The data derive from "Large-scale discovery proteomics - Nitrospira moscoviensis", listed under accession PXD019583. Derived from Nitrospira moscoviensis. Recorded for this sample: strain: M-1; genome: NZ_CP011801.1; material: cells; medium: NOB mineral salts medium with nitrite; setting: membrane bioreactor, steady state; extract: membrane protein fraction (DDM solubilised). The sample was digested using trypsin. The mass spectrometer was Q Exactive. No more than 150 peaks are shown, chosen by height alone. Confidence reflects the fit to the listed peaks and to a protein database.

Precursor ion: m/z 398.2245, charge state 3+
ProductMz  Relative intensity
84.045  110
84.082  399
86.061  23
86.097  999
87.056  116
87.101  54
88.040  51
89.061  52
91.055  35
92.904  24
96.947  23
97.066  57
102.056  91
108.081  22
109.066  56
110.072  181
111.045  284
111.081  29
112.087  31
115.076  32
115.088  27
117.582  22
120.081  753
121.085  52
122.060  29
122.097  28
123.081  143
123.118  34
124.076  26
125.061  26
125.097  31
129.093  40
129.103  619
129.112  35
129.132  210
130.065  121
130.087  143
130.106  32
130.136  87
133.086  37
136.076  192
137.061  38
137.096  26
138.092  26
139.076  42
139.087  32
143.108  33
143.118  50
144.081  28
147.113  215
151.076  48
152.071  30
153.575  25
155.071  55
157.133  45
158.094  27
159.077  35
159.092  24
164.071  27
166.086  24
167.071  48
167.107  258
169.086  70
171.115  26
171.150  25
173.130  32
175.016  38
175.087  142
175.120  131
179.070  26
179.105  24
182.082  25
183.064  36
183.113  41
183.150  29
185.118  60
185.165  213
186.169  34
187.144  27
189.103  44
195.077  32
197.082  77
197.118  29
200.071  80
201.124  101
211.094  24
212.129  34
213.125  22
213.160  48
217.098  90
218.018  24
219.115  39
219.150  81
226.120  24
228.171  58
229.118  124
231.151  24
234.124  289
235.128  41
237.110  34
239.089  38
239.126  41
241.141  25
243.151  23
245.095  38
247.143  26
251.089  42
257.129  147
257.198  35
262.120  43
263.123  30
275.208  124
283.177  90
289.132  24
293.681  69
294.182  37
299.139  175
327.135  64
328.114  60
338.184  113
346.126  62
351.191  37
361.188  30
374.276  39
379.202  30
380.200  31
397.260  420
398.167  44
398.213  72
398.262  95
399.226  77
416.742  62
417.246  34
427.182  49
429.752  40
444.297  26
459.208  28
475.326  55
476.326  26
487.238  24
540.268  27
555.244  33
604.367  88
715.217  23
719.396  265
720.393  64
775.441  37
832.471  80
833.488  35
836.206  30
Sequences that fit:
  NFVLDETVKK (confidence 0.99)
Modifications: none
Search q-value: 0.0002
Observed mass: 1191.652 Da
Residues whose order the peaks leave open: N1-F2
Explained peaks: immonium L/I 86.097, immonium F 120.081, y1-H2O 129.103, immonium K-NH3 84.082, a2 234.124, y6 719.396, y1 147.113, y1-NH3 130.087, y2 275.208, a1 87.056, immonium E-H2O 84.045, immonium E 102.056, y5 604.367, y7 832.471, y5-H2O++ 293.681, y6 M+1 720.393, y7++ 416.742, internal-DET 346.126, internal-DET-H2O 328.114, y4 475.326, immonium L/I M+1 87.101, immonium F M+1 121.085, immonium D 88.040, b2 262.120, a2 M+1 235.128, y3 374.276, b2-NH3 245.095, y5-H2O++ M+1 294.182, y6-H2O++ 351.191, y2-H2O 257.198, y7++ M+1 417.246, b3 361.188, internal-LDET 459.208, y4 M+1 476.326